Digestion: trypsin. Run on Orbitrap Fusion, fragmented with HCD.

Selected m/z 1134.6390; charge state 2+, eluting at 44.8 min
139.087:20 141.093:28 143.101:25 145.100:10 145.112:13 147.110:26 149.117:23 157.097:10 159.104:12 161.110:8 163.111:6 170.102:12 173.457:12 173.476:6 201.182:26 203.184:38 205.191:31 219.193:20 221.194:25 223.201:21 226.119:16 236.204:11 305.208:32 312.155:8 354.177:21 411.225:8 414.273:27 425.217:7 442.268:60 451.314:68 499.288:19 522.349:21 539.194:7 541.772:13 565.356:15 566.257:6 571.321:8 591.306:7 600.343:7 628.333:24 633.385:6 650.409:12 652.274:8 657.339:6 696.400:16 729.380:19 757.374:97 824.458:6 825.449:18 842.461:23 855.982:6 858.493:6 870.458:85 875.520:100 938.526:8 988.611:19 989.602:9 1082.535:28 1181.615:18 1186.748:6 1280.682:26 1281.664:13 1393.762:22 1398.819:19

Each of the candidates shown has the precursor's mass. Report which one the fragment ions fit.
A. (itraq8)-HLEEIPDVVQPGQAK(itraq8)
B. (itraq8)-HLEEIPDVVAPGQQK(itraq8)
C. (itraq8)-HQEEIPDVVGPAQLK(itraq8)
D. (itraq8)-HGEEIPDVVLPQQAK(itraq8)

Best fit: D
Ion matches (b and y): 4 for A, 2 for B, 2 for C and 18 for D.

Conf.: near certain, 99%
Peak labels:
* 226.119 = internal-PQ
* 312.155 = internal-PDV
* 354.177 = internal-PQQ
* 411.225 = internal-PDVV
* 414.273 = a1
* 442.268 = b1
* 451.314 = y1
* 499.288 = b2
* 522.349 = y2
* 541.772 = b7^2
* 591.306 = b8^2
* 600.343 = a3
* 628.333 = b3
* 633.385 = y3-NH3
* 650.409 = y3
* 729.380 = a4
* 757.374 = b4
* 842.461 = a5
* 858.493 = y5-NH3
* 870.458 = b5
* 875.520 = y5
* 988.611 = y6
* 1082.535 = b7
* 1181.615 = b8
* 1186.748 = y8
* 1280.682 = b9
* 1393.762 = b10
* 1398.819 = y10